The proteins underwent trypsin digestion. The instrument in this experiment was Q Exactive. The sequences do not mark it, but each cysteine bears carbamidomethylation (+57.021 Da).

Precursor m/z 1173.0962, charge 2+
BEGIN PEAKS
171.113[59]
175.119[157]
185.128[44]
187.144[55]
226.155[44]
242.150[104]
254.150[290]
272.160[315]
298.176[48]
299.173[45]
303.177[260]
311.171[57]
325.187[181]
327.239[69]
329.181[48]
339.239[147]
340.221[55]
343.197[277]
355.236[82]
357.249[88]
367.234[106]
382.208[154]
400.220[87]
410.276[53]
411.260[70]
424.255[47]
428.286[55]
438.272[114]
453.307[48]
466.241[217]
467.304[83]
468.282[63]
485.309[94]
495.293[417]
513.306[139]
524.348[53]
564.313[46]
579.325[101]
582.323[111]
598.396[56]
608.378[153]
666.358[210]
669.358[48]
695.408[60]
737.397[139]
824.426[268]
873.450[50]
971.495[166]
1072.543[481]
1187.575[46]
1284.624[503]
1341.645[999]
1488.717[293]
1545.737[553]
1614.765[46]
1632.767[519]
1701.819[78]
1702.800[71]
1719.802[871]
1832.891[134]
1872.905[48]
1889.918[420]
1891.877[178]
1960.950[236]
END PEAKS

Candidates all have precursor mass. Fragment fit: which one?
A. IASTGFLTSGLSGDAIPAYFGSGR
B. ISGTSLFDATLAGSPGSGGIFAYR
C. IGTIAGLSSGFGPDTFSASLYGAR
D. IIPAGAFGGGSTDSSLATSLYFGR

Best fit: C

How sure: 99%
Assignments: b2+ = 171.113, y1+ = 175.119, int(IA) = 185.128, int(IAG) = 242.150, b3-H2O+ = 254.150, b3+ = 272.160, y3+ = 303.177, int(AGLS) = 329.181, int(GTIA) = 343.197, int(IAGL) = 355.236, b4-H2O+ = 367.234, b5-H2O+ = 438.272, y4+ = 466.241, a6+ = 485.309, b6-H2O+ = 495.293, b6+ = 513.306, y5+ = 579.325, b7-H2O+ = 608.378, y6+ = 666.358, b8-H2O+ = 695.408, y7+ = 737.397, y8+ = 824.426, y9+ = 971.495, y10+ = 1072.543, y11+ = 1187.575, y12+ = 1284.624, y13+ = 1341.645, y14+ = 1488.717, y15+ = 1545.737, y16-H2O+ = 1614.765, y16+ = 1632.767, y17+ = 1719.802, y18+ = 1832.891, y19+ = 1889.918, y20+ = 1960.950